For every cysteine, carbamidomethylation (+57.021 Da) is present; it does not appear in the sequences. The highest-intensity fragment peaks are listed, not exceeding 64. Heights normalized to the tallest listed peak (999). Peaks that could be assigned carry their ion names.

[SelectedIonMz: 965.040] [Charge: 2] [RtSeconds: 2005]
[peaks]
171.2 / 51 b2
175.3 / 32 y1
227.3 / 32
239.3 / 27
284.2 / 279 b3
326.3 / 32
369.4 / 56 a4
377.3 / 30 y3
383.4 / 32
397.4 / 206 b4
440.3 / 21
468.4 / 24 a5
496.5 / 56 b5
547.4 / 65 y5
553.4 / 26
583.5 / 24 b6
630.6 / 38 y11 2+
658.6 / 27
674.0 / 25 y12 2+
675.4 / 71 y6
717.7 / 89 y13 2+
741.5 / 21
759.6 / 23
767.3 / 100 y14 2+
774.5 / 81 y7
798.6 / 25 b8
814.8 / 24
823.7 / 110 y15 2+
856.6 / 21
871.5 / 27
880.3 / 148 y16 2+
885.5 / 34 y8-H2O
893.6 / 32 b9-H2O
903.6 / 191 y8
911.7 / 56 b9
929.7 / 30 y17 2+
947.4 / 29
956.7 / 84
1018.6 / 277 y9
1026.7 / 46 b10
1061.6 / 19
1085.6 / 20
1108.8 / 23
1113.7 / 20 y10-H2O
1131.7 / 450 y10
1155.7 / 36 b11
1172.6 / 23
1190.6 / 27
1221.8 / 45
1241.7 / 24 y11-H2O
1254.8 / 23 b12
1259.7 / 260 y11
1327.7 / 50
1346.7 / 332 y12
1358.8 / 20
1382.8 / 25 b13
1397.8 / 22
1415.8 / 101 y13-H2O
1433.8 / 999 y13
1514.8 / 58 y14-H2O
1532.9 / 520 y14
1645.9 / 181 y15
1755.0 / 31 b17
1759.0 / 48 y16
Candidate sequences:
* AVLLVSSKLDEVQGLSDR (firm, 99%)
Modifications: none; Theoretical neutral mass: 1928.0579 Da; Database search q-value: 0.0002; Measured neutral mass: 1928.065 Da

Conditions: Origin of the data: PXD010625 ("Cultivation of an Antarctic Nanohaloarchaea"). The sample: run type: fraction series; organism: Candidatus Nanohaloarchaeum antarcticus with Halorubrum lacusprofundi (enrichment co-culture); material: cells (whole cell protein extract); extract: SDS-PAGE gel slice, in-gel trypsin digest; fraction: gel slice 52-95 kDa. Protease for the digest: trypsin. MS/MS acquired on Orbitrap Fusion Lumos. Fragment m/z values are accurate only to about 0.5.